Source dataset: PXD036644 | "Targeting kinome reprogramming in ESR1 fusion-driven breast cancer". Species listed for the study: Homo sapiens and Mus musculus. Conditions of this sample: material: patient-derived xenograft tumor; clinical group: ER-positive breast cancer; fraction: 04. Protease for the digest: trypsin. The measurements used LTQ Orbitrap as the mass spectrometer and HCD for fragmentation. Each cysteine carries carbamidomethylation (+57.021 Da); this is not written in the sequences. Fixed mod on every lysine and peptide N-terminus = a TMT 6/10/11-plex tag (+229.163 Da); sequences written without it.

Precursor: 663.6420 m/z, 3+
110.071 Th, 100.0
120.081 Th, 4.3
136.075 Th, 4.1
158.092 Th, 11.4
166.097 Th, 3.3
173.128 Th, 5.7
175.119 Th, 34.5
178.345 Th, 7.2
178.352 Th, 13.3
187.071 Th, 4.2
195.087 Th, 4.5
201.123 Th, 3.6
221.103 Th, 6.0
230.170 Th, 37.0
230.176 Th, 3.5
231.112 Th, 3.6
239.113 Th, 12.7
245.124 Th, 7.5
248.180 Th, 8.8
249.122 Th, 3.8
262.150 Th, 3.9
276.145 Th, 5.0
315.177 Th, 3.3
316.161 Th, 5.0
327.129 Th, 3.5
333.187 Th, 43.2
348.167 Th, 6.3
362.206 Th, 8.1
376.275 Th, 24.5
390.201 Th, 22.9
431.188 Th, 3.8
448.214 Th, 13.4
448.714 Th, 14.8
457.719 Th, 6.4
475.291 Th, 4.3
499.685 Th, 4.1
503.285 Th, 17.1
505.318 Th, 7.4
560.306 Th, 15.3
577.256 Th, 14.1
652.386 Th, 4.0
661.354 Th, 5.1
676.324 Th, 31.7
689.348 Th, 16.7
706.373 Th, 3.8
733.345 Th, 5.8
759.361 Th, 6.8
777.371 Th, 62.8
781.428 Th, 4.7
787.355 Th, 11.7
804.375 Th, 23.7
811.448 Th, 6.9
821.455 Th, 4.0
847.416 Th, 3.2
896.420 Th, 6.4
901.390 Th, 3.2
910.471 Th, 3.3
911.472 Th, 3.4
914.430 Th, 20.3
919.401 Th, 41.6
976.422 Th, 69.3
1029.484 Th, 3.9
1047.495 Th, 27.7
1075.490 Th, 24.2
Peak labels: 110.071 imm(H); 976.422 b7; 777.371 y7; 333.187 y3; 919.401 b6; 230.170 intact tag; 175.119 y1; 676.324 y6; 1047.495 a8; 1075.490 b8; 804.375 b5; 390.201 b1; 914.430 y8; 503.285 b2; 689.348 b4; 560.306 b3; 448.714 y8-H2O++; 577.256 y5; 448.214 y4; 239.113 internal-HT; 158.092 y1-NH3; 362.206 a1; 245.124 y2-NH3; 759.361 y7-H2O; 896.420 y8-H2O; 457.719 y8++; 221.103 internal-HT-H2O; 173.128 internal-TV-CO; 661.354 a4; 316.161 y3-NH3; 475.291 a2; 187.071 internal-GE; 262.150 y2; 431.188 y4-NH3; 201.123 internal-TV; 315.177 y3-H2O; 901.390 b6-H2O
ID: CLGEDDGVHTVEDASR - 99%
Mods: only the fixed ones; Elemental formula: C77[13C]4H130N23[15N]O32S; Monoisotopic mass: 1987.9108 Da; Share of listed intensity explained: 82%; Bond coverage: 15 of 15; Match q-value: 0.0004; Precursor neutral mass: 1987.904 Da; Termini: one end was not made by the enzyme; Residues whose order the peaks leave open: none